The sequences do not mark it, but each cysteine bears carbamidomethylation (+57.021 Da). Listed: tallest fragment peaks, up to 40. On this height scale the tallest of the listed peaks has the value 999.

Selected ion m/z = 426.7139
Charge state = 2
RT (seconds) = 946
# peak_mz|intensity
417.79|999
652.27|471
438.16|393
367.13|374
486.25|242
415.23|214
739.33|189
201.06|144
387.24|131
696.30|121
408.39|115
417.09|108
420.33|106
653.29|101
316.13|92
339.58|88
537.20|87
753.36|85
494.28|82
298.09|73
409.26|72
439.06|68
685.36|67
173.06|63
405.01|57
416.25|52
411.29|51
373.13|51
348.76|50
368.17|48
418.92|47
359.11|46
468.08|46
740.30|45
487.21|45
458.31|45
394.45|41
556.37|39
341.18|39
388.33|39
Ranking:
  ISDVAGPHG (prob. 0.99)
PTMs: none; Mass error: -0.6 ppm; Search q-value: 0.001; Observed mass: 851.413 Da; Order not shown by the fragments: G6-G9
Ion assignments: 173.06 (a2+), 201.06 (b2+), 298.09 (b3-H2O+), 316.13 (b3+), 367.13 (y4+), 368.17 (y4+ 13C), 387.24 (a4+), 415.23 (b4+), 416.25 (b4+ 13C), 417.79 (parent-H2O++), 438.16 (y5+), 439.06 (y5+ 13C), 458.31 (a5+), 486.25 (b5+), 487.21 (b5+ 13C), 537.20 (y6+), 652.27 (y7+), 653.29 (y7+ 13C), 739.33 (y8+), 740.30 (y8+ 13C)

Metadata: Conditions of this sample: run type: standard; material: synthetic tryptic peptide pool. MS/MS on Orbitrap Fusion ETD, fragmentation by CID. The fragment scans are low resolution (about ±0.5 m/z). Source: synthetic peptides.